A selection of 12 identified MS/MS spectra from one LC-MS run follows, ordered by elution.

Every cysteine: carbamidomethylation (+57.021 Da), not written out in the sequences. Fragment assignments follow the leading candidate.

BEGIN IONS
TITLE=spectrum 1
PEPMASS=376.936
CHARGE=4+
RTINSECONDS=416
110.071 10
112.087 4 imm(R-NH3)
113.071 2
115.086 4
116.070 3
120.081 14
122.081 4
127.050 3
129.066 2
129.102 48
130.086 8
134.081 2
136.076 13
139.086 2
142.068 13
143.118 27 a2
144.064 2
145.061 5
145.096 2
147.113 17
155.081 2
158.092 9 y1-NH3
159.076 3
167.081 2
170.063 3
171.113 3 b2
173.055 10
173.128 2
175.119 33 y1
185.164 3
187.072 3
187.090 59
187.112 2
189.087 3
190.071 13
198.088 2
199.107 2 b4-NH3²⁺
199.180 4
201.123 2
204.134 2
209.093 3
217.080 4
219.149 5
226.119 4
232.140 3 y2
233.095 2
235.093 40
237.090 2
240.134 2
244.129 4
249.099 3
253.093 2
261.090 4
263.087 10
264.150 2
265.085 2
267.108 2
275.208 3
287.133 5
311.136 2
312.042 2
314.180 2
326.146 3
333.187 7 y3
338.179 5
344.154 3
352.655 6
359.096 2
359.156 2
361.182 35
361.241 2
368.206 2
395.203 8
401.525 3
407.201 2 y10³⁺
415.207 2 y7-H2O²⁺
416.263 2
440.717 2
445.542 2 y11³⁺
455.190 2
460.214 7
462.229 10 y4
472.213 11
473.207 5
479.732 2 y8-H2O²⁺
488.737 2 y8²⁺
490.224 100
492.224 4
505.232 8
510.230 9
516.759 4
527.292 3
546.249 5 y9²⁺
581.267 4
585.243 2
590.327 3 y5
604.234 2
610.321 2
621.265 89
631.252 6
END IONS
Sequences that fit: {"GLDKDEQEKETGR": "fairly confident, 90%"}
Modifications: none
Calculated mass: 1503.7165 Da

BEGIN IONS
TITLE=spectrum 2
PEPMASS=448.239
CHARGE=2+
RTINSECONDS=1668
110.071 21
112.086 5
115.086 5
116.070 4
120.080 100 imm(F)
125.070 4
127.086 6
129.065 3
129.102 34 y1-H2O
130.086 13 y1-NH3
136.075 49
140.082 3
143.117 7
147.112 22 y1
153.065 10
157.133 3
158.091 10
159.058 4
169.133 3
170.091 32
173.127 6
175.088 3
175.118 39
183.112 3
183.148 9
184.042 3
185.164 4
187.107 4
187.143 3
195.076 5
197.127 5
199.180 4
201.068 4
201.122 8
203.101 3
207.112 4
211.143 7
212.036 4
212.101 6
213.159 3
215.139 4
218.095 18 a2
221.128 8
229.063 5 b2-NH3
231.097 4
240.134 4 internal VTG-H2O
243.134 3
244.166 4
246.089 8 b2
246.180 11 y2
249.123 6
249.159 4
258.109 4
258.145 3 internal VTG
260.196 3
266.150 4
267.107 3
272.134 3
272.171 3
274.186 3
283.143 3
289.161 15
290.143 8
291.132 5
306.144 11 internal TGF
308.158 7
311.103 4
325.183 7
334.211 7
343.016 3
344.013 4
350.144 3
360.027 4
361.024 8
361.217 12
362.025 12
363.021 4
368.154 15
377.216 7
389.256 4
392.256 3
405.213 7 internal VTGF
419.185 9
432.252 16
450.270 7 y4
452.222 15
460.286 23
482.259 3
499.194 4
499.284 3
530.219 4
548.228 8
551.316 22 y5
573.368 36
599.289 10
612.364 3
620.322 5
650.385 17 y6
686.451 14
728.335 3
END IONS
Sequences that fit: {"NMVTGFVK": "confident, 99%"}
Modifications: none
Calculated mass: 894.4633 Da

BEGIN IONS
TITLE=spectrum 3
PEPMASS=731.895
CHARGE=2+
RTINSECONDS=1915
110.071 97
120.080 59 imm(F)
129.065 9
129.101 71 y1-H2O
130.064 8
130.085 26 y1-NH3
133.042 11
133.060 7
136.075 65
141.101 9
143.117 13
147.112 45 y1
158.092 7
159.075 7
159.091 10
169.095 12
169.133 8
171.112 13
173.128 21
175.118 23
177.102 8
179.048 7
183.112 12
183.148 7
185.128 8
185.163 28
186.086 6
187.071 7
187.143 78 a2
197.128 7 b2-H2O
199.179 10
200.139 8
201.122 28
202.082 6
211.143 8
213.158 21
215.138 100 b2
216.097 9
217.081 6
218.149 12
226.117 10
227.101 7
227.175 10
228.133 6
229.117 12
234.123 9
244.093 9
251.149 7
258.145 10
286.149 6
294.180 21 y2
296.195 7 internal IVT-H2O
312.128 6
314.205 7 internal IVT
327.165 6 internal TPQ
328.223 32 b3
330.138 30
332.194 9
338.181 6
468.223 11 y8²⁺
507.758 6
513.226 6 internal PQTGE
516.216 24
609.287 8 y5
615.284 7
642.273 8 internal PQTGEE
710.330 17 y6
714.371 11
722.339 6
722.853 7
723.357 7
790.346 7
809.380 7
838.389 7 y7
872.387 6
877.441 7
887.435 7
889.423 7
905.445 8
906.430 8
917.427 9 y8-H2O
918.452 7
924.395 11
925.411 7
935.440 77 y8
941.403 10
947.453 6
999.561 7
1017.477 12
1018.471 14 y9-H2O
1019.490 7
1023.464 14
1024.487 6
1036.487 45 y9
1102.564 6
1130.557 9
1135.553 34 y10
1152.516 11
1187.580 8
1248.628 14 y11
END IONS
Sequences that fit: {"TLIVTPQTGEEFK": "confident, 99%"}
Modifications: none
Calculated mass: 1461.7715 Da

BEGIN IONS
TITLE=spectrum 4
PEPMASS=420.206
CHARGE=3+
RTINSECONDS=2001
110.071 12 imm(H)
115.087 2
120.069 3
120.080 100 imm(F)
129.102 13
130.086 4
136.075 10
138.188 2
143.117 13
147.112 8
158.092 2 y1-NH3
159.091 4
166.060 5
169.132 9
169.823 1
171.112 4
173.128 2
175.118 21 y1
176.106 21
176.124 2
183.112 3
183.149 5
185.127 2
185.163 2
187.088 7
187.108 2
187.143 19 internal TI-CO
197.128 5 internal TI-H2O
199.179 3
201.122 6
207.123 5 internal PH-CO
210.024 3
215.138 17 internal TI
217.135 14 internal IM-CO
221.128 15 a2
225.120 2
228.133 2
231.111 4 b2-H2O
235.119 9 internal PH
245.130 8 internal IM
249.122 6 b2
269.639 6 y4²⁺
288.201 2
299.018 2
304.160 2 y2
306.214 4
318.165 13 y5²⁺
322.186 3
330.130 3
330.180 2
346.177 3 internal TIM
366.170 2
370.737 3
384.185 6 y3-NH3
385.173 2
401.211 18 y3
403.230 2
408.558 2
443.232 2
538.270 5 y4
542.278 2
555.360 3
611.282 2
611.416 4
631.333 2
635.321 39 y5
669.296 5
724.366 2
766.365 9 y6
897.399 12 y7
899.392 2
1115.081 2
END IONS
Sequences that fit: {"FTIMMPHPER": "confident, 99%"}
Modifications: none
Calculated mass: 1257.5998 Da

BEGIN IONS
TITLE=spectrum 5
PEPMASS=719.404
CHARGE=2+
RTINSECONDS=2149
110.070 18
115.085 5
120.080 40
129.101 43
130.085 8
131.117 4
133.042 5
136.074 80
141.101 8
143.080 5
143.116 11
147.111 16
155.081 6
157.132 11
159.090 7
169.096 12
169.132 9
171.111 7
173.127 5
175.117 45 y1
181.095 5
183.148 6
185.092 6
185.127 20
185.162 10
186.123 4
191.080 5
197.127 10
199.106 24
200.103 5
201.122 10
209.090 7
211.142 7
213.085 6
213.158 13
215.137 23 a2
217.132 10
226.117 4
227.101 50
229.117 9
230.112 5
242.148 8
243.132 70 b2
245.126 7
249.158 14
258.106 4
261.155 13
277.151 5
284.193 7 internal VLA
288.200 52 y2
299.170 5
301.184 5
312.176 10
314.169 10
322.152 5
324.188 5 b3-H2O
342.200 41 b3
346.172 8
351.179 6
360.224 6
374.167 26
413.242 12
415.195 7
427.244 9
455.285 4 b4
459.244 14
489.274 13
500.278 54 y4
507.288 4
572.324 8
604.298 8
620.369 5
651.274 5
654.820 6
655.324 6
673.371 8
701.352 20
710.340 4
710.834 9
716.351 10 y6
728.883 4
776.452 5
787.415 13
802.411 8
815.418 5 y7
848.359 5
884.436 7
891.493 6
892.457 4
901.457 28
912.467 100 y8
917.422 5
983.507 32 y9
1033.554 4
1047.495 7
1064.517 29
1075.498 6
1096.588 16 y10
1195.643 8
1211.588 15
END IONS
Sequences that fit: {"IEVLAPVTDPDIR": "confident, 99%"}
Modifications: none
Calculated mass: 1436.7875 Da

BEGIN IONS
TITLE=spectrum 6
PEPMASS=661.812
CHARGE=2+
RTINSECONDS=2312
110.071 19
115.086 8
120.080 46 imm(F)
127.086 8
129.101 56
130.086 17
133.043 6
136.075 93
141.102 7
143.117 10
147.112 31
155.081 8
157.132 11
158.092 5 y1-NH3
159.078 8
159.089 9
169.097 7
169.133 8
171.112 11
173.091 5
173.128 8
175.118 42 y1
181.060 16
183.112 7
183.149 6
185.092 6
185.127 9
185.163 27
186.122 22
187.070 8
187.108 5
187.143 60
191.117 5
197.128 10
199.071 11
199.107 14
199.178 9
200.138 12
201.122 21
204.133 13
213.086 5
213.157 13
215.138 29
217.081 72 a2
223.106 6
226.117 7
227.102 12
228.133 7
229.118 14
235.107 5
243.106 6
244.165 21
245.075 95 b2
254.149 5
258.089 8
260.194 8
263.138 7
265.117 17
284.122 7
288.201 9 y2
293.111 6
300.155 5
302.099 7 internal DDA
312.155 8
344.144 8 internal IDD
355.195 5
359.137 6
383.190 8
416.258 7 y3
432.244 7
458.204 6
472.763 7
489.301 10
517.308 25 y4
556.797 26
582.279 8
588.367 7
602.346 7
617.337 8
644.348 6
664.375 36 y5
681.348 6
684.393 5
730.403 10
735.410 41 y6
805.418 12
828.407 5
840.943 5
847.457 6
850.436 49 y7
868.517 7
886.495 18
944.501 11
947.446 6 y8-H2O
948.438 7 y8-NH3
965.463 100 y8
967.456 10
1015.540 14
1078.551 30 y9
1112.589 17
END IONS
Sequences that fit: {"DEIDDAFTQLR": "confident, 99%"}
Modifications: none
Calculated mass: 1321.6150 Da

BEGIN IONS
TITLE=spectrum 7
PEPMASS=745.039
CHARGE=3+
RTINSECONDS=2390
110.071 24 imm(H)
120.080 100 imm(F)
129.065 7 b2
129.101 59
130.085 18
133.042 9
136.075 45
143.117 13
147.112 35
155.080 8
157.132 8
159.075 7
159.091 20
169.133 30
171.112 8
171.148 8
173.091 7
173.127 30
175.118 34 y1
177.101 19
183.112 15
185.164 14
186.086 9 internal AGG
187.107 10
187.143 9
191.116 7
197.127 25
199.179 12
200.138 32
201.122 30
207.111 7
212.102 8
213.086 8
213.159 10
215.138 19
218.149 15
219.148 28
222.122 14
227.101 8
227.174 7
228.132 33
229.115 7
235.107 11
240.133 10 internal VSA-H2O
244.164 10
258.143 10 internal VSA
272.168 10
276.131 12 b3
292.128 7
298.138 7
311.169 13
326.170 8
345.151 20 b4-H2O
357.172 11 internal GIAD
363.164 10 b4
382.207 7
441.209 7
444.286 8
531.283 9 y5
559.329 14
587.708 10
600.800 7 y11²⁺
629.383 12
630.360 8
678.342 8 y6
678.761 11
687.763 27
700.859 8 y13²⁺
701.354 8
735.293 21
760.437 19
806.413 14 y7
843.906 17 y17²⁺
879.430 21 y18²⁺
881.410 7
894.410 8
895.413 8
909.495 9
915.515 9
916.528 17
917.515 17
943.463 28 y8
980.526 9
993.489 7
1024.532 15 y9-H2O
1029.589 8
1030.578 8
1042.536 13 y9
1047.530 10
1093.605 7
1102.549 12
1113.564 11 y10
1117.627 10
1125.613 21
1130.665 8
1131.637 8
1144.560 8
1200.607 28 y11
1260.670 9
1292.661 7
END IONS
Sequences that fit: {"GAFSIAGGGDTVSAVHQFGIADR": "confident, 99%"}
Modifications: none
Calculated mass: 2232.0923 Da

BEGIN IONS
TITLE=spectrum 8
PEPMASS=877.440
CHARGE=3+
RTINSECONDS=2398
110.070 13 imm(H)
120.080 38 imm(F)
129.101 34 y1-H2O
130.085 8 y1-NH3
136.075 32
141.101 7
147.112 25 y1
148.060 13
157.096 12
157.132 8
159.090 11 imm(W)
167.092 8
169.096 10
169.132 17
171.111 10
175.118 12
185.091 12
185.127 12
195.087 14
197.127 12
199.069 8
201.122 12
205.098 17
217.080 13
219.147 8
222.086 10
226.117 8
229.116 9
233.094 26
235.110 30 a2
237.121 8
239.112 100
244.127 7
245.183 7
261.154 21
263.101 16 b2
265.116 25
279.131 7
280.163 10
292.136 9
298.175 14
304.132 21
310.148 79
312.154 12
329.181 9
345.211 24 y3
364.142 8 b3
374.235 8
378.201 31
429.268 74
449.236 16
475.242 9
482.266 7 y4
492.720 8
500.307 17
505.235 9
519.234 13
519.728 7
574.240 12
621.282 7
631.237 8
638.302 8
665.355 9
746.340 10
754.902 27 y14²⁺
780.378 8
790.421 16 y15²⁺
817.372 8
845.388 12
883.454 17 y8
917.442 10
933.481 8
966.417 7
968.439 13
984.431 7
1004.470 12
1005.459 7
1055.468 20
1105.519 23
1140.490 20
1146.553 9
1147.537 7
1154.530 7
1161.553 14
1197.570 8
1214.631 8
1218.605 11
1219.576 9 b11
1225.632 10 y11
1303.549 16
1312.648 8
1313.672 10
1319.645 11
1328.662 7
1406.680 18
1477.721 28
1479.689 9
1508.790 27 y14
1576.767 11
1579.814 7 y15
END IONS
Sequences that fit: {"DFTDSTVVWAPVSTQLDSAKHPTK": "fairly confident, 90%"}
Modifications: none
Calculated mass: 2629.3024 Da
Further peaks fit a co-eluting peptide: THAPVDFDTAVASTITSHDAGYINK [z=3] - b2 239.112, y2 261.154, b3 310.148, y3 374.235, y6 665.355, y7 780.378, y8 917.442, b9 984.431, y9 1004.470, b10 1055.468, y10 1105.519, y11 1218.605, y12 1319.645, y13 1406.680, y14 1477.721

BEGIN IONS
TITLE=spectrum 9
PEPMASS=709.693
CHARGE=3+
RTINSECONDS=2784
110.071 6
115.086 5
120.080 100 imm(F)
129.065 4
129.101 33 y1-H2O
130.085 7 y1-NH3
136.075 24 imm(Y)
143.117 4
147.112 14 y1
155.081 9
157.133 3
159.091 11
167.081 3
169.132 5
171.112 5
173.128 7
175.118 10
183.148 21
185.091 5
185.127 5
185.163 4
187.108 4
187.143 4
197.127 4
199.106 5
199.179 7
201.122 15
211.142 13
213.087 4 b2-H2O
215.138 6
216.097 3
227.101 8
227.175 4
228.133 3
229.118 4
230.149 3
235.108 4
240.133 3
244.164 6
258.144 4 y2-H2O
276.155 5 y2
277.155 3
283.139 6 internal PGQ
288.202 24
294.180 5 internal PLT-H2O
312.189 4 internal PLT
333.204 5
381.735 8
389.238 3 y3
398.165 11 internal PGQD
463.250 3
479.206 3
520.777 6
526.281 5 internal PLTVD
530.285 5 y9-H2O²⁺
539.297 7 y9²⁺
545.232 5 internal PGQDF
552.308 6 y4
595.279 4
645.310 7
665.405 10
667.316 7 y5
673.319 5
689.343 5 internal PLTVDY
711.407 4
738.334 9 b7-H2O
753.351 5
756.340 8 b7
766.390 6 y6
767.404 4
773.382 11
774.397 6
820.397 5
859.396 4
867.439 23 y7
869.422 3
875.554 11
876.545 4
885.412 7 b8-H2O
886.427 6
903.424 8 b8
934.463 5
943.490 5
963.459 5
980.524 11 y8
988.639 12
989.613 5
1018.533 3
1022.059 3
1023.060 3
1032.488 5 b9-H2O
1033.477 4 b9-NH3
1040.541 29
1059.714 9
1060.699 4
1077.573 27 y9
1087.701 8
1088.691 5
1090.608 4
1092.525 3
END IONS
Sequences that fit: {"ETKPGQDFFPLTVDYIEK": "confident, 99%"}
Modifications: none
Calculated mass: 2126.0572 Da
Further peaks fit a co-eluting peptide: RIAPNLPLLVPGIGAQGGDIR [z=3] - y1 175.118, y2 288.202, b6 665.405, y8 773.382, y10 943.490, y11 1040.541

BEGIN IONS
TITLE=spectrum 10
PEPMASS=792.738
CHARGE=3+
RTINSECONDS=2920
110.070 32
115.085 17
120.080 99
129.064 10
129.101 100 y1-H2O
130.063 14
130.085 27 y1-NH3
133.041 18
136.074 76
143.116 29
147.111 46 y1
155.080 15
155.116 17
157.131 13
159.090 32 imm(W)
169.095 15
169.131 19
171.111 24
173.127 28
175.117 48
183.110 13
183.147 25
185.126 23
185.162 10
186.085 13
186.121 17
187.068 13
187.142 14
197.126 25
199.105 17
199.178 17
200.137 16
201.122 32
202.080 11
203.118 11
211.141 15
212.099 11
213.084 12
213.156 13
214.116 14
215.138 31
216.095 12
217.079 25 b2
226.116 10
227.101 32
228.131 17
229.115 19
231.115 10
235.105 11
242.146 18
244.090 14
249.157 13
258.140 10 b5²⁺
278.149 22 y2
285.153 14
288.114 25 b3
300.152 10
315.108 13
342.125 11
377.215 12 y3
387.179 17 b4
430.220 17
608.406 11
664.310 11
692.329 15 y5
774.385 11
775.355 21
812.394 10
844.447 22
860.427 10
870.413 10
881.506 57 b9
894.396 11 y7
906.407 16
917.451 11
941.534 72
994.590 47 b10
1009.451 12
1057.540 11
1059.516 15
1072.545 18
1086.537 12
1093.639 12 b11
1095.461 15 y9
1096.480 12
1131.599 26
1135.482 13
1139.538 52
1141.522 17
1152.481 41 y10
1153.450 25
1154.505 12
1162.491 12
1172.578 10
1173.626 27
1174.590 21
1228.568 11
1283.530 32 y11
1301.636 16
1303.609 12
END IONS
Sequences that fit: {"TDAVKPIVGIVMGSNSDWEVMK": "confident, 99%"}
Modifications: none
Calculated mass: 2375.1865 Da

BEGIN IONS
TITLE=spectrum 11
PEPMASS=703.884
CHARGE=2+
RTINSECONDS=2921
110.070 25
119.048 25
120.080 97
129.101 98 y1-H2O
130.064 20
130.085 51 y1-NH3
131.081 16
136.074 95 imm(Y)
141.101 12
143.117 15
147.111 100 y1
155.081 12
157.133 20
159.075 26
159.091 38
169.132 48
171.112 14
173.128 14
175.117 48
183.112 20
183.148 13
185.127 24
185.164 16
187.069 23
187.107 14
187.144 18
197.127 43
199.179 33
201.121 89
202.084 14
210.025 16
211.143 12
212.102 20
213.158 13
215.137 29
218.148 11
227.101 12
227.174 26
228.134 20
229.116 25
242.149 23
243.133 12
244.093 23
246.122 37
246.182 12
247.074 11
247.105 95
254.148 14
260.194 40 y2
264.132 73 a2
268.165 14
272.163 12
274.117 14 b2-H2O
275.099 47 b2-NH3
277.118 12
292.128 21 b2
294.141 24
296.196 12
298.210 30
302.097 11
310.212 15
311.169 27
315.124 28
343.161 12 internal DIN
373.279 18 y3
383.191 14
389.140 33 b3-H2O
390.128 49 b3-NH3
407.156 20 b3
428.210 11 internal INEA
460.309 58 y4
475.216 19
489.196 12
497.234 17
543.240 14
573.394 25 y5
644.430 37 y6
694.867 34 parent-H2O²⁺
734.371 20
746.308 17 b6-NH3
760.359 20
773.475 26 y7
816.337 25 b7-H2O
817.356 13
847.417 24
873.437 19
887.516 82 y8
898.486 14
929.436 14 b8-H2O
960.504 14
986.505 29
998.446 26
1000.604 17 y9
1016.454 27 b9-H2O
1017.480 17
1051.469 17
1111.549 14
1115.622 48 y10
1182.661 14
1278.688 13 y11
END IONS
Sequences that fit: {"QYDINEAISLLK": "confident, 99%"}
Modifications: none
Calculated mass: 1405.7453 Da

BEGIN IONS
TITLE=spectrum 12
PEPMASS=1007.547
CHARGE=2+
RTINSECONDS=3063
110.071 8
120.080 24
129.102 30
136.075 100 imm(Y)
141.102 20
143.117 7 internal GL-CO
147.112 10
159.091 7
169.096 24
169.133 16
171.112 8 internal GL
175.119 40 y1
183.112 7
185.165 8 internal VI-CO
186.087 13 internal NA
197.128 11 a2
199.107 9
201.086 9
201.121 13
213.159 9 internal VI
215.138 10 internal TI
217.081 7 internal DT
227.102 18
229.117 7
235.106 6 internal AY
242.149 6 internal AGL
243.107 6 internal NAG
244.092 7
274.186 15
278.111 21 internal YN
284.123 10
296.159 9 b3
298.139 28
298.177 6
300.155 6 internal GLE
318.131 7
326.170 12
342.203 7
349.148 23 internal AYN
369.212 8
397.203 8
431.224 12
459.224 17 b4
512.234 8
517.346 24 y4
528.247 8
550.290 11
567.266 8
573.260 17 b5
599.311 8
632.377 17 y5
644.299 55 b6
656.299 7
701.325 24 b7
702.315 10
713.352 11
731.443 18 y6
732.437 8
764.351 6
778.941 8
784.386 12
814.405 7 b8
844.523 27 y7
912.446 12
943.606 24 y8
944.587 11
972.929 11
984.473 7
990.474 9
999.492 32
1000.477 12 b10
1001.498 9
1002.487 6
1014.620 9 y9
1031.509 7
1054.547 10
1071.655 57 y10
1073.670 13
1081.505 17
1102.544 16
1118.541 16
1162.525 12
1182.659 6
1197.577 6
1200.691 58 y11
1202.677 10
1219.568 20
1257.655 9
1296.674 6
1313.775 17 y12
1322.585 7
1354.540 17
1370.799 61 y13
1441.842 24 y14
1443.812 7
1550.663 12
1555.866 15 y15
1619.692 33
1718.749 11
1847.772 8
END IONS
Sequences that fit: {"[Gln->pyro-Glu]-QIAYNAGLEGAVIVDTIKR": "confident, 99%"}
Modifications: cyclisation to pyroglutamate on the N-terminus
Calculated mass: 2013.0895 Da

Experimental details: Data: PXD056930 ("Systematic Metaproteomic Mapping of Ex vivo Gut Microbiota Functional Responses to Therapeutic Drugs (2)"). The study tests how 312 therapeutic compounds affect the metaproteomes of six ex vivo cultured human gut microbiota, looking at functional redundancy and antimicrobial resistance proteins. This deposit holds two label-free runs from the drug-screen plates. Ex vivo fecal microbiota cultured with drugs; proteins trypsin-digested; label-free nanoLC-MS/MS on C18 tip column, 1 h gradient, Orbitrap Exploris 480, DDA top-15 HCD. The sample: organism: human gut metagenome; material: feces (ex vivo cultured gut microbiota). Digested with trypsin. Precursors were fragmented using HCD; instrument: Orbitrap Exploris 480.